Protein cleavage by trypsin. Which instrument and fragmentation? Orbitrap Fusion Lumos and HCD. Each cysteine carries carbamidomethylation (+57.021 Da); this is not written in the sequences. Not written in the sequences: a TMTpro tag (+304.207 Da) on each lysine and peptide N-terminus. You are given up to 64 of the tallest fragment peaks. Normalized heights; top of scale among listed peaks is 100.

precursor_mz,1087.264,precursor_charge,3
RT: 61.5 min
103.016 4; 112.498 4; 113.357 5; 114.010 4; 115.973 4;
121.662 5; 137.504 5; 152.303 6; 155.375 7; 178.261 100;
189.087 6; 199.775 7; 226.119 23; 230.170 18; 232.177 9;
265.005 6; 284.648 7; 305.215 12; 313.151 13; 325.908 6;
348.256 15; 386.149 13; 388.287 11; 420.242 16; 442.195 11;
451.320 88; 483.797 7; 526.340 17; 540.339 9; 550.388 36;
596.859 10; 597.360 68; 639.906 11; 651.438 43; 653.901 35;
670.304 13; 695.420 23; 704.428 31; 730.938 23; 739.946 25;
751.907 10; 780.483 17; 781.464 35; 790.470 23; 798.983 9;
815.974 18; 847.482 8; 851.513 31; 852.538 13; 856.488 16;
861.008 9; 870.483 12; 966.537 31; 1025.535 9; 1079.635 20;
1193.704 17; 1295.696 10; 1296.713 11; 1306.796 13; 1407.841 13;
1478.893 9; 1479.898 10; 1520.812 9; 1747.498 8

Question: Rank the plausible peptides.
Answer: DKGGINLTATCPQSELDAETVK, 99%

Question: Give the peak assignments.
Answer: [(226.12, "int. PQ"), (305.22, "whole tag"), (313.15, "int. PQS"), (386.15, "int. CPQ"), (420.24, "b1"), (442.20, "int. PQSE"), (451.32, "y1"), (483.80, "b4^2"), (540.34, "b5^2"), (550.39, "y2"), (597.36, "b6^2"), (651.44, "y3"), (653.90, "b7^2"), (670.30, "int. PQSELD"), (695.42, "b8-H2O^2"), (704.43, "b8^2"), (730.94, "b9-H2O^2"), (739.95, "b9^2"), (751.91, "y11-H2O^2"), (780.48, "y4"), (781.46, "b10-H2O^2"), (790.47, "b10^2"), (851.51, "y5"), (852.54, "b2"), (870.48, "b11^2"), (966.54, "y6"), (1025.54, "y16-NH3^2"), (1079.64, "y7"), (1193.70, "b6"), (1295.70, "y9"), (1306.80, "b7"), (1407.84, "b8"), (1478.89, "b9"), (1479.90, "b9 isotope"), (1520.81, "y11")]

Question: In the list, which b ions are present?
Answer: b1, b2, b4, b5, b6, b7, b8, b9, b10 and b11.

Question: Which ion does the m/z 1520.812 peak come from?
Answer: You are looking at y11 at m/z 1520.812, which corresponds to the last 11 residues (PQSELDAETVK), charge 1+.

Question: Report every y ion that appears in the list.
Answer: y1, y2, y3, y4, y5, y6, y7, y9 and y11.

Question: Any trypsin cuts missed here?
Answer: 1 left uncut: after K2.